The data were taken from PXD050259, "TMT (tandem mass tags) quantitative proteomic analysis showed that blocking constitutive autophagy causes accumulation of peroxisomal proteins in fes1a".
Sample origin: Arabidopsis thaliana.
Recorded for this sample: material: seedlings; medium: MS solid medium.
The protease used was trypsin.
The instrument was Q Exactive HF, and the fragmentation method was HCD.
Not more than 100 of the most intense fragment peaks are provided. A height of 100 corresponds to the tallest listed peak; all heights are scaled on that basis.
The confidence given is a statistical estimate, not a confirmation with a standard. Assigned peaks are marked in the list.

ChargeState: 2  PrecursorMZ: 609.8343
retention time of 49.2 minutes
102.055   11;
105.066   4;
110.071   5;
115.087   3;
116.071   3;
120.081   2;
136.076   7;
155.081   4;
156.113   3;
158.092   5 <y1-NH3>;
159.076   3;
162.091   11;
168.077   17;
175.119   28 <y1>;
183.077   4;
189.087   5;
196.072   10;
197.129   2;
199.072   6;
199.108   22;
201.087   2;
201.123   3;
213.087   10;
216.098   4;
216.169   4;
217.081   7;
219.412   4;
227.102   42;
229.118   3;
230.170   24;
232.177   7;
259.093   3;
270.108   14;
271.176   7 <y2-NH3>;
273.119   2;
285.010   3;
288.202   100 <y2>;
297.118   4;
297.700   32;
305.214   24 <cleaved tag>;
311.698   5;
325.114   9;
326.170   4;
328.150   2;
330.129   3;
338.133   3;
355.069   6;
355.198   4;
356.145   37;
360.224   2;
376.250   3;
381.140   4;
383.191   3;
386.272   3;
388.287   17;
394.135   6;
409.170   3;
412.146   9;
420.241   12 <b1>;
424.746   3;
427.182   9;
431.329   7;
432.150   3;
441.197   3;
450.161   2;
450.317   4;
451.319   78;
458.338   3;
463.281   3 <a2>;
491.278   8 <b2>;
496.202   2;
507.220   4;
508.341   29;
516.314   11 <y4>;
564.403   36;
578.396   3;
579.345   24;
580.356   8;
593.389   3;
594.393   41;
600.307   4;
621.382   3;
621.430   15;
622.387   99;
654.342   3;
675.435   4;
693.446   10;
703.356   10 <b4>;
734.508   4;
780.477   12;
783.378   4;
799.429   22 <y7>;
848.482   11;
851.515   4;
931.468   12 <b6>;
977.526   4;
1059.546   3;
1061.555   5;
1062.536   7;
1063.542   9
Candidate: (+304.21)-DAPDLDIR
Certainty: very high, 98%
Calculated mass: 1217.6577 Da
Backbone bonds with an ion: 5 of 7
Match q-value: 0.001
Measured neutral mass: 1217.654 Da
Residues whose order the peaks leave open: P3-D4, L5-D6